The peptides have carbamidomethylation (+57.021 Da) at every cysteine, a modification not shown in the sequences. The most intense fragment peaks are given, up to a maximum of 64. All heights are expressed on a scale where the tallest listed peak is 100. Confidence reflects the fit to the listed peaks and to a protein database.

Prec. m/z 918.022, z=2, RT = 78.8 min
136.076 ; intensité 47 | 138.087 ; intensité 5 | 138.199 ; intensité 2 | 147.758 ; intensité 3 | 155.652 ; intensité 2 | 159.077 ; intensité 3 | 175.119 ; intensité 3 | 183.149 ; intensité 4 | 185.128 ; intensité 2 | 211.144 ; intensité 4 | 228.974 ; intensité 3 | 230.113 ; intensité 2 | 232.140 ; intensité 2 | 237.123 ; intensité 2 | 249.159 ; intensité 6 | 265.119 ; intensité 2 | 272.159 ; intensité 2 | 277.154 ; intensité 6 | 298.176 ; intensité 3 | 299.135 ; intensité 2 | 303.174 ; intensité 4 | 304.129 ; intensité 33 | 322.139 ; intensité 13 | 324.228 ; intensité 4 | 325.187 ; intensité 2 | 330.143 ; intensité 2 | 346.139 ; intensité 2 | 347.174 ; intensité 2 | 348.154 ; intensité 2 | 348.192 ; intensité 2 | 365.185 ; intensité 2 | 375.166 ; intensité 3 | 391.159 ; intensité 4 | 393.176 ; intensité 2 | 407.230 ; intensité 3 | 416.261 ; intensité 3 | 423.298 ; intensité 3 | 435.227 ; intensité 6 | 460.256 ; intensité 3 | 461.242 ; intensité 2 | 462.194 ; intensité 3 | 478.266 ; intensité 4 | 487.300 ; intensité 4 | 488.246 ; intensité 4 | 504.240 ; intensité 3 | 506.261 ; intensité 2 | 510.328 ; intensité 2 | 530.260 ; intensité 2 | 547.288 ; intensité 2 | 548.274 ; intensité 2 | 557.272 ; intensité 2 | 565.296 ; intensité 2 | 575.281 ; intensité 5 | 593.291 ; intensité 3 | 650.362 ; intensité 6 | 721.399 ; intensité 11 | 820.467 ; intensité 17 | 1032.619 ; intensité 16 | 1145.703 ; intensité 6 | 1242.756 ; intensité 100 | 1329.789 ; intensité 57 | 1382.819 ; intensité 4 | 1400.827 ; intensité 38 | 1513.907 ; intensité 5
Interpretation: GTYLASPILVVAYALAGR (high, 99%)
Modifications: none | Elemental formula: C86H139N21O23 | Neutral mass: 1834.029 Da | Order not fixed by the main ion series: G1-T2, L9-V10
Labelled peaks:
1242.756 y12
1329.789 y13
136.076 imm. Y
1400.827 y14
304.129 b3-H2O
820.467 y8
1032.619 y10
322.139 b3
721.399 y7
650.362 y6
1145.703 y11
277.154 YL internal
435.227 b4
249.159 YL-CO internal
575.281 b6-H2O
1513.907 y15
1382.819 y14-H2O
478.266 a5
183.149 PI-CO internal
487.300 y5
488.246 b5-H2O
324.228 PIL internal
211.144 PI internal
303.174 y3
298.176 SPI internal
407.230 a4
423.298 PILV internal
175.119 y1
593.291 b6
416.261 y4
159.077 b2
565.296 a6
272.159 LAS internal
506.261 b5
185.128 LA internal
232.140 y2
265.119 TY internal
237.123 TY-CO internal
348.192 YLA internal

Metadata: Enzymatic digestion was performed using trypsin. Spectra were acquired by HCD fragmentation; the instrument was Orbitrap Exploris 480.